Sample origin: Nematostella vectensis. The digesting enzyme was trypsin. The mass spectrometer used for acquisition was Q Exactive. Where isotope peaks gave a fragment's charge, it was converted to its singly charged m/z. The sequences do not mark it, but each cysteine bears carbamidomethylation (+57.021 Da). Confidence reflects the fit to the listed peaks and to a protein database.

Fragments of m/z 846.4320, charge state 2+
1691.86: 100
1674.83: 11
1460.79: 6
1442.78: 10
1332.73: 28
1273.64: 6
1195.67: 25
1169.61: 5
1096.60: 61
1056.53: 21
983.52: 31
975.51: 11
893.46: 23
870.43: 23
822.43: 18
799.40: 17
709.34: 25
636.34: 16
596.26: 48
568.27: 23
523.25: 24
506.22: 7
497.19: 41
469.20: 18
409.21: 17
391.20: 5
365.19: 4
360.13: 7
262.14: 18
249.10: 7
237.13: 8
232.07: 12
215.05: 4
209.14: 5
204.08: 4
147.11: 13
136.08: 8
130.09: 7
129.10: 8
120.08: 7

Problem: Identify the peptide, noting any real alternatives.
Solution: {"ACQHVILAYLNFDK": "99%"}

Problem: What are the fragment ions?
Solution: 120.08 [immonium F], 129.10 [y1-18], 130.09 [y1-17], 136.08 [immonium Y], 147.11 [y1], 204.08 [a2], 209.14 [int HV-28], 232.07 [b2], 237.13 [int HV], 262.14 [y2], 360.13 [b3], 365.19 [int QHV], 391.20 [y3-18], 409.21 [y3], 469.20 [a4], 497.19 [b4], 506.22 [y4-17], 523.25 [y4], 568.27 [a5], 596.26 [b5], 636.34 [y5], 709.34 [b6], 799.40 [y6], 822.43 [b7], 870.43 [y7], 893.46 [b8], 983.52 [y8], 1056.53 [b9], 1096.60 [y9], 1169.61 [b10], 1195.67 [y10], 1332.73 [y11], 1442.78 [y12-18], 1460.79 [y12], 1691.86 [precursor]